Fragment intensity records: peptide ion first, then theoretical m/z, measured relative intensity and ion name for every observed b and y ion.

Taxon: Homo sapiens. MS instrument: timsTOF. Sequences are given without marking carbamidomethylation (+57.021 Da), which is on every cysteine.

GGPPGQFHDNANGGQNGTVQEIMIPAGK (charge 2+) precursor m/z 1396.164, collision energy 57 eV
372.224 -> 379 [y4], 485.308 -> 999 [y5], 616.349 -> 531 [y6], 641.304 -> 285 [b7], 778.363 -> 386 [b8]
893.390 -> 57 [b9], 986.534 -> 291 [y9], 1078.470 -> 221 [b11]

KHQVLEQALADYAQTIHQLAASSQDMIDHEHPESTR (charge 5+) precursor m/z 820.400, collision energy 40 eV
394.220 -> 339 [b3], 428.201 -> 380 [y7(2+)], 432.240 -> 408 [b7(2+)], 467.759 -> 586 [b8(2+)], 492.241 -> 225 [y4]
493.288 -> 449 [b4], 496.731 -> 999 [y8(2+)], 524.301 -> 247 [b9(2+)], 559.819 -> 472 [b10(2+)], 589.294 -> 252 [y5]
606.372 -> 545 [b5], 610.786 -> 412 [y10(2+)], 726.353 -> 151 [y6], 733.820 -> 325 [y12(2+)], 735.415 -> 192 [b6]
798.412 -> 46 [b14(2+)], 855.396 -> 105 [y7], 863.473 -> 385 [b7], 884.881 -> 371 [y15(2+)], 934.510 -> 335 [b8]
1038.037 -> 449 [b18(2+)], 1107.481 -> 160 [y9], 1118.632 -> 412 [b10], 1220.565 -> 206 [y10], 1316.677 -> 101 [b24(2+)]

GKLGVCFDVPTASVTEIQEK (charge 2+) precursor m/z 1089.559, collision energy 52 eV
404.214 -> 456 [y3], 455.298 -> 695 [b5], 517.298 -> 293 [y4], 747.388 -> 445 [y6], 762.397 -> 510 [b7]
877.424 -> 554 [b8], 933.489 -> 380 [y8], 976.492 -> 999 [b9], 1202.626 -> 304 [y11], 1245.630 -> 456 [b12]
1332.662 -> 228 [b13]

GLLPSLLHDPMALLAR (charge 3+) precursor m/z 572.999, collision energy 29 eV
359.240 -> 419 [y3], 386.231 -> 432 [y7(2+)], 468.282 -> 345 [b5], 512.274 -> 438 [y9(2+)], 543.361 -> 136 [y5]
625.358 -> 715 [y11(2+)], 668.874 -> 475 [y12(2+)], 717.400 -> 999 [y13(2+)], 771.455 -> 321 [y7], 773.942 -> 389 [y14(2+)]
886.482 -> 296 [y8], 1023.540 -> 265 [y9], 1136.625 -> 339 [y10]

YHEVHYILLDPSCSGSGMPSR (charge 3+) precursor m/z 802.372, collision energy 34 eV
359.204 -> 687 [y3], 471.727 -> 883 [b7(2+)], 490.244 -> 749 [y4], 529.241 -> 526 [b4], 547.266 -> 205 [y5]
561.737 -> 384 [y11(2+)], 584.811 -> 999 [b9(2+)], 634.298 -> 705 [y6], 642.325 -> 624 [b10(2+)], 666.299 -> 312 [b5]
691.319 -> 508 [y7], 778.351 -> 696 [y8], 829.363 -> 553 [b6], 870.408 -> 428 [y16(2+)], 938.382 -> 187 [y9]
942.447 -> 401 [b7], 1023.956 -> 580 [b18(2+)], 1025.414 -> 401 [y10], 1055.531 -> 89 [b8], 1122.467 -> 473 [y11]
1237.494 -> 455 [y12], 1283.642 -> 303 [b10]

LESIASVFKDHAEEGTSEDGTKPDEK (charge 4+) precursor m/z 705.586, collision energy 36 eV
243.134 -> 999 [b2], 330.166 -> 799 [b3], 359.193 -> 559 [y6(2+)], 387.703 -> 919 [y7(2+)], 488.235 -> 679 [y4]
553.254 -> 791 [y10(2+)], 601.319 -> 663 [b6], 616.330 -> 344 [y5], 774.399 -> 639 [y7], 807.394 -> 679 [b15(2+)]
889.426 -> 160 [y8], 975.551 -> 616 [b9], 1018.469 -> 527 [y9], 1051.979 -> 576 [b20(2+)], 1102.503 -> 384 [b21(2+)]
1105.501 -> 551 [y10], 1189.043 -> 160 [y22(2+)]

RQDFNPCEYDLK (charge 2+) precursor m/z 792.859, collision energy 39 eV
260.197 -> 458 [y2], 375.224 -> 466 [y3], 400.194 -> 450 [b3], 538.287 -> 591 [y4], 547.262 -> 350 [b4]
661.305 -> 999 [b5], 667.330 -> 566 [y5], 918.389 -> 266 [b7], 924.413 -> 649 [y7], 1047.431 -> 433 [b8]
1210.495 -> 208 [b9], 1325.521 -> 200 [b10]

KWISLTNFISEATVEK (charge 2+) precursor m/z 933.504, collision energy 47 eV
428.266 -> 638 [b3], 476.271 -> 319 [y4], 547.309 -> 606 [y5], 628.382 -> 298 [b5], 729.429 -> 266 [b6]
1137.579 -> 383 [y10], 1238.626 -> 563 [y11], 1319.699 -> 574 [b11], 1351.710 -> 999 [y12], 1438.742 -> 468 [y13]
1551.826 -> 213 [y14]